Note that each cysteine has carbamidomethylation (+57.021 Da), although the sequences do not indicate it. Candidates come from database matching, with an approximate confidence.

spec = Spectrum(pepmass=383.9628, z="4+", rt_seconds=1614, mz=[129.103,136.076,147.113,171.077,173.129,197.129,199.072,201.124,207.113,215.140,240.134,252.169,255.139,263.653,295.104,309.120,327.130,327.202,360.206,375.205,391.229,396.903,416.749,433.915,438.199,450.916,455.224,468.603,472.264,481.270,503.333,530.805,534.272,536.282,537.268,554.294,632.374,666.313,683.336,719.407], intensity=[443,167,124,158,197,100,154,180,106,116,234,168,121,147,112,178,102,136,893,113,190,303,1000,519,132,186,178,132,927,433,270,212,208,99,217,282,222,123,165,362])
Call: ESQKVELSESRLK (prob. 99%)
Modified residues: none
Theoretical neutral mass: 1531.8206 Da
Precursor error: +1.0 ppm
Cleavages seen: 9 of 12
Protein match: DNA replication licensing factor MCM3 (MCM3, P25205)
Protein positions: 733-745
Neutral mass: 1531.822 Da
Order not shown by the fragments: S2-Q3, S10-L12
Identified fragments: y1 = 147.113, y4 = 503.333, y4++ = 252.169, y5 = 632.374, y6 = 719.407, y6++ = 360.206, y7++ = 416.749, y8++ = 481.270, y9++ = 530.805, y10+++ = 396.903, y12+++ = 468.603, y1-H2O = 129.103, y8-H2O++ = 472.264, b2-H2O = 199.072, b3-H2O = 327.130, b4-H2O = 455.224, b5-H2O = 554.294, b6-H2O = 683.336, internal LS-CO = 173.129, internal LS = 201.124

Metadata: The sample was sourced from Homo sapiens. The peptides result from digestion with trypsin. The experiment used HCD for fragmentation.